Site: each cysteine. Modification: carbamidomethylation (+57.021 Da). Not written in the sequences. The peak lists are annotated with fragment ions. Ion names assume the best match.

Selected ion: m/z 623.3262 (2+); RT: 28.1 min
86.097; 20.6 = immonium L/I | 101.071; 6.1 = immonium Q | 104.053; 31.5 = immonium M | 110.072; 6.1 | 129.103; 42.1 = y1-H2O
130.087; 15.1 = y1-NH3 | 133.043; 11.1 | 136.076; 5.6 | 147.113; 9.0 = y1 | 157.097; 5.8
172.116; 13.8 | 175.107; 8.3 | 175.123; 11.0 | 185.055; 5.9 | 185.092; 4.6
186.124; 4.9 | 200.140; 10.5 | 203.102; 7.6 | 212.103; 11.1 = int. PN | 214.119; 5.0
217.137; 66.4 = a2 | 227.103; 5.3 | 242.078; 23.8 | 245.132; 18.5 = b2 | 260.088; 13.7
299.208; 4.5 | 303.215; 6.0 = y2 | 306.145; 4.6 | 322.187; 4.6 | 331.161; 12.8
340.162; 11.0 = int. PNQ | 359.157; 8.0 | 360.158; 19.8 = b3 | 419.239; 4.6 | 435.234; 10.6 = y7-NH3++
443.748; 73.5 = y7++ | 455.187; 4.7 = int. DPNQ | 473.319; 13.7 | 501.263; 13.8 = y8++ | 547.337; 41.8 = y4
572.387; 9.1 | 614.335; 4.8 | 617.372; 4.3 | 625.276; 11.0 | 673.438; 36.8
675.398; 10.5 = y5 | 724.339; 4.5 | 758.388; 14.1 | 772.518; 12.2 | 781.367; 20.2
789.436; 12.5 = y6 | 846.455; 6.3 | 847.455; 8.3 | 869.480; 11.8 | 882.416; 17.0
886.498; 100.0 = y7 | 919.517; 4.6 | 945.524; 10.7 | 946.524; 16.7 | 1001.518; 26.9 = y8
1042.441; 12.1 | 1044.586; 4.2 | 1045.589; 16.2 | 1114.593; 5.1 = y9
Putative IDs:
- MLDPNQPFRK (99%)
Formula: C55H88N16O15S
Cleavages seen: 8 of 9
Stretches of unproven order: P7-F8

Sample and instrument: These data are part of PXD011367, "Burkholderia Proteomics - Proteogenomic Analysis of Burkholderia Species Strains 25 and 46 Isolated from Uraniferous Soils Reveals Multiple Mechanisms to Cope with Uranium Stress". Species of origin: Burkholderia sp. H5.7(2011). Sample conditions: strain: SRS-46; genome: SAMN08567954; material: cells; treatment: untreated (no uranium); dose: 0 µM uranium; time: 1 day; medium: 4 M medium with 0.04% yeast extract. The peptides result from digestion with trypsin. Instrument | Q Exactive.